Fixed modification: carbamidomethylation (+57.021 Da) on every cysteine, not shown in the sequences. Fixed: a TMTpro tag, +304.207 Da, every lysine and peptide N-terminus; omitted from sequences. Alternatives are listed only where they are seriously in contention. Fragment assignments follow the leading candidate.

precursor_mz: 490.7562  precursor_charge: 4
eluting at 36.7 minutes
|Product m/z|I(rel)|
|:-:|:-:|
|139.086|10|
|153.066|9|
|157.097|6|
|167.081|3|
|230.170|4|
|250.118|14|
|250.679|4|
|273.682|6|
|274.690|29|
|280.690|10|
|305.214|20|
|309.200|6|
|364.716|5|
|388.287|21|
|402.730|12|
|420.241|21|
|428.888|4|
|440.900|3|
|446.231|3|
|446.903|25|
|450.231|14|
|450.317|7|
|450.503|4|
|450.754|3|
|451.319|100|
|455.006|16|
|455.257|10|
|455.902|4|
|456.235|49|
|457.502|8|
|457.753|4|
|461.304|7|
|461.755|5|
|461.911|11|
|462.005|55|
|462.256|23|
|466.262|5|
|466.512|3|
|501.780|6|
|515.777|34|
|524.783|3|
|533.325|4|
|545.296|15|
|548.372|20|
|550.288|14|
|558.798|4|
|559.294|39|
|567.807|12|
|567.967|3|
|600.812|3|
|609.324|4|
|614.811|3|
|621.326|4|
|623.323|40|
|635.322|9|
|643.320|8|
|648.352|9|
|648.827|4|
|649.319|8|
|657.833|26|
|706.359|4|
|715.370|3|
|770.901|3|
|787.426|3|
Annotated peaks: 451.319 y1, 623.323 b8^2+, 559.294 b7^2+, 515.777 b6^2+, 274.690 y2^2+, 657.833 b9-H3PO4^2+, 420.241 b1, 305.214 intact tag, 548.372 y2, 550.288 b7-H2O^2+, 402.730 b4^2+, 648.352 b3, 309.200 y3-H3PO4^2+, 466.262 parent-H3PO4^4+, 533.325 b2, 706.359 b10-H3PO4^2+, 787.426 b4-NH3, 614.811 b8-NH3^2+, 466.512 parent-H3PO4^4+ isotope, 715.370 y3
Top hit: DLDRPESQS(+79.97)PK
ID confidence: confident
PTMs: phosphorylation on S9
Molecular formula: C68[13C]14H137N18[15N]4O30P
Theoretical neutral mass: 1958.9960 Da
Precursor error: -0.1 ppm
Protein's organism: Homo sapiens

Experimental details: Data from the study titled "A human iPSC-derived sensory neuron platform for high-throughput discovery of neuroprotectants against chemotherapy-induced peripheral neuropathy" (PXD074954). Sample species: Homo sapiens. Recorded for this sample: run type: fraction series; extract: Fe-NTA phosphopeptide enrichment; fraction: 23. Digestion protease: trypsin. Instrument = Orbitrap Ascend; fragmentation = HCD.